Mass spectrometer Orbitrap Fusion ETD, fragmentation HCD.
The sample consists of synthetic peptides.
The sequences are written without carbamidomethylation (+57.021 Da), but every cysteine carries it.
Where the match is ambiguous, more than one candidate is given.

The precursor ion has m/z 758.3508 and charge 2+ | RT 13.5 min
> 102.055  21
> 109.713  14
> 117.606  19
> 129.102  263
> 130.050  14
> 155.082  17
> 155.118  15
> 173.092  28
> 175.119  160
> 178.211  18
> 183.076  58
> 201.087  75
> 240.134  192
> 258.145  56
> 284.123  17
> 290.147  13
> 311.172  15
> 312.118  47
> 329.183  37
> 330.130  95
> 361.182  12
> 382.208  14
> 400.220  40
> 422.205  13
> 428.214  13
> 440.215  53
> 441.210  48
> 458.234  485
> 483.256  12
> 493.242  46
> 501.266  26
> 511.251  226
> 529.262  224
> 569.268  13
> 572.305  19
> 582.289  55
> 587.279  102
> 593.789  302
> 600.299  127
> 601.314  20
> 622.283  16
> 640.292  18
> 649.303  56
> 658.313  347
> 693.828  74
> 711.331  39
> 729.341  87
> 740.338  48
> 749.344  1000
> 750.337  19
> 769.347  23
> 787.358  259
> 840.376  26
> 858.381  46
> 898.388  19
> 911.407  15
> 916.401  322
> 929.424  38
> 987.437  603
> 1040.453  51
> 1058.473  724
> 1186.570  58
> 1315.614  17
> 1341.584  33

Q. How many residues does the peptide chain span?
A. The peptide is 14 residues long.

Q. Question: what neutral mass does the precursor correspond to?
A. That works out to 1514.687 Da: (m/z − 1.00728) × 2.

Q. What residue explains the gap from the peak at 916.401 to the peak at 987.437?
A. Gap of 71.036 observed, consistent with residue mass 71.037 for alanine (A).

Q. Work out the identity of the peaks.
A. 175.119 = y1 +R | 290.147 = y2 +D | 361.182 = y3 +A | 587.279 = y5 +EP | 658.313 = y6 +A | 787.358 = y7 +E | 916.401 = y8 +E | 987.437 = y9 +A | 1186.570 = y11 +KA | 593.789 = y11++ | 1315.614 = y12 +E | 693.828 = y13++ +A | 201.087 = b2 +EA | 330.130 = b3 +E | 529.262 = b5 +KA | 600.299 = b6 +A | 729.341 = b7 +E | 858.381 = b8 +E | 929.424 = b9 +A | 1058.473 = b10 +E | 1341.584 = b13 +PAD | 569.268 = y5-H2O | 769.347 = y7-H2O | 898.388 = y8-H2O | 649.303 = y12-H2O++ | 183.076 = b2-H2O | 312.118 = b3-H2O | 440.215 = b4-H2O | 511.251 = b5-H2O | 582.289 = b6-H2O | 711.331 = b7-H2O | 840.376 = b8-H2O | 911.407 = b9-H2O | 1040.453 = b10-H2O | 102.055 = a1 | 173.092 = a2 | 501.266 = a5 | 572.305 = a6 | 749.344 = p-H2O++ | 240.134 = int(EK-H2O) | 258.145 = int(EK) | 284.123 = int(PAD) | 311.172 = int(AEK-H2O) | 329.183 = int(AEK) | 400.220 = int(AEKA)

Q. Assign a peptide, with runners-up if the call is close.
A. EAEKAAEEAEPADR
Conf.: 99%

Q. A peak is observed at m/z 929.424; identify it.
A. m/z 929.424 is labelled b9, which refers to the first 9 residues (EAEKAAEEA), charge 1+.

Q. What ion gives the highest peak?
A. What appears at m/z 749.344 is p-H2O++, namely the whole peptide after loss of water.

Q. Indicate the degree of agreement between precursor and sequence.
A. Theory gives m/z 758.3497; the error is then +1.4 ppm.

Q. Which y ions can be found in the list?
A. y1, y2, y3, y5, y6, y7, y8, y9, y11, y12 and y13.